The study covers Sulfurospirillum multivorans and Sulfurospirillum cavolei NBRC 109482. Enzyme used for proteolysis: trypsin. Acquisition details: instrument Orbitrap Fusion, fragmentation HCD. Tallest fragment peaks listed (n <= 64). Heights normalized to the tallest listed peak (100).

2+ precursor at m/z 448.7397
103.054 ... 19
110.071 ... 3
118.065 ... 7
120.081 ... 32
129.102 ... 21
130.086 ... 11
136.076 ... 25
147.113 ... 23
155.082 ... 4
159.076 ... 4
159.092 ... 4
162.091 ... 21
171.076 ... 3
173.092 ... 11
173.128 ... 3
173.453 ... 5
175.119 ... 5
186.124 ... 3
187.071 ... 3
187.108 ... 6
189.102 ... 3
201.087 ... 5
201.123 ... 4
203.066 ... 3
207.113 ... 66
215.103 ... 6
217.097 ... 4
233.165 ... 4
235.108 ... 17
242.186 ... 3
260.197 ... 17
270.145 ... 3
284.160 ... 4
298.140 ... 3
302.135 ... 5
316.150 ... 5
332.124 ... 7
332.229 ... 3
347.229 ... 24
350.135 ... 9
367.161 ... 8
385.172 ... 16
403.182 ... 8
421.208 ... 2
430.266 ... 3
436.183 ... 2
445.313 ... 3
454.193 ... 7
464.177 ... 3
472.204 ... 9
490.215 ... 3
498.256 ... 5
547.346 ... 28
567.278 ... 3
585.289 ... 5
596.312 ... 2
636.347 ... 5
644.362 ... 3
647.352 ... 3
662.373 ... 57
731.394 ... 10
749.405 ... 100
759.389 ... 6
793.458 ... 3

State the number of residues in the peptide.
The peptide has 8 residues.

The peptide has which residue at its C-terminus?
K (lysine).

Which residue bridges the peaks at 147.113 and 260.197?
Between the peaks lies a gap of 113.084, matching leucine or isoleucine (L/I), for which the residue mass is 113.084.

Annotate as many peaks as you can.
147.113: y1 +K; 260.197: y2 +L; 347.229: y3 +S; 547.346: y5 +VT; 662.373: y6 +D; 749.405: y7 +S; 235.108: b2 +FS; 350.135: b3 +D; 129.102: y1-H2O; 130.086: y1-NH3; 242.186: y2-H2O; 430.266: y4-H2O; 644.362: y6-H2O; 731.394: y7-H2O; 217.097: b2-H2O; 332.124: b3-H2O; 207.113: a2; 173.128: internal VT-CO; 187.108: internal DV-CO; 201.123: internal VT; 203.066: internal SD; 215.103: internal DV; 298.140: internal DVT-H2O; 302.135: internal SDV; 316.150: internal DVT; 403.182: internal SDVT; 120.081: imm F

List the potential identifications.
FSDVTSLK
P(correct): 99%